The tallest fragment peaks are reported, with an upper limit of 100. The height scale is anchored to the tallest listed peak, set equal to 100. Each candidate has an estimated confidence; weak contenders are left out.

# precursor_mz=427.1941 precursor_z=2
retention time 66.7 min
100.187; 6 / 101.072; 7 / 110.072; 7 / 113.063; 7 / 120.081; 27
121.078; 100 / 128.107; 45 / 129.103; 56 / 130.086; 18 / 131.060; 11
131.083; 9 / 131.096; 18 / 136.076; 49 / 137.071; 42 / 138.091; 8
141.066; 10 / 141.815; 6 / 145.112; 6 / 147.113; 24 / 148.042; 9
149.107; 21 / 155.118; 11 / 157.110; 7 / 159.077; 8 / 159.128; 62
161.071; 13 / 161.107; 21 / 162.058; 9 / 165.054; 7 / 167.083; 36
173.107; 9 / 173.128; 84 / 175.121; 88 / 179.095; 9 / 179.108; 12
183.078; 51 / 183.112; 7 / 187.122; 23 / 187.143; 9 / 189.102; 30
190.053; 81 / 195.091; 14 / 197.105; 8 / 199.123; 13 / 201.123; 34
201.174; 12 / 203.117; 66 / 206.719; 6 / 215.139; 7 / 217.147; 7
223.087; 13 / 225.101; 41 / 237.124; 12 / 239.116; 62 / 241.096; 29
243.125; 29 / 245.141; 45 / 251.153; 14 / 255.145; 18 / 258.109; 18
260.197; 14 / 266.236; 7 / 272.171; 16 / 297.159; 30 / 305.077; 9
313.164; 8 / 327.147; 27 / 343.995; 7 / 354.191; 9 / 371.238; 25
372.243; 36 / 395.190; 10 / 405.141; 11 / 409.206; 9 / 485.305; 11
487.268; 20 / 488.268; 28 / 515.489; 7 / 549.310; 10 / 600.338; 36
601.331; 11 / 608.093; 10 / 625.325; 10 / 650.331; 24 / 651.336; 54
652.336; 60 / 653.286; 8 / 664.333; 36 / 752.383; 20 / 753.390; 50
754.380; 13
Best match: [Acetyl]-M[Oxidation]DAAM[Oxidation]LK
How sure: 0.90
Mods: acetylation on the N-terminus, oxidation on M1 and oxidation on M5
Molecular formula: C34H60N8O13S2
Error: +1.8 ppm
Backbone bonds with an ion: 4 of 6
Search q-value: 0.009
Protein: monodehydroascorbate reductase (NADH) (Mdhar3, Q2I826)
Protein positions: 1-7
Observed mass: 852.374 Da
Order taken from the database: A3-M5
Fragment assignments: {"147.113": "y(1)", "260.197": "y(2)", "549.310": "y(5)", "664.333": "y(6)", "190.053": "b(1)", "305.077": "b(2)", "129.103": "y(1)-H2O", "130.086": "y(1)-NH3", "485.305": "y(5)-CH4SO", "600.338": "y(6)-CH4SO", "162.058": "a(1)"}

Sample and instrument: The sample derives from Physcomitrium patens. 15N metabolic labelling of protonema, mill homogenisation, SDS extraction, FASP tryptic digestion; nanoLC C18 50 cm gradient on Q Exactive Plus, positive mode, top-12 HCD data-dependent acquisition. Conditions of this sample: material: protonema; treatment: low light; mixed genotypes: wild type background (plastid roGFP2 sensor line) and gr1 knockout. The proteins underwent trypsin digestion. Method used for fragmentation: HCD.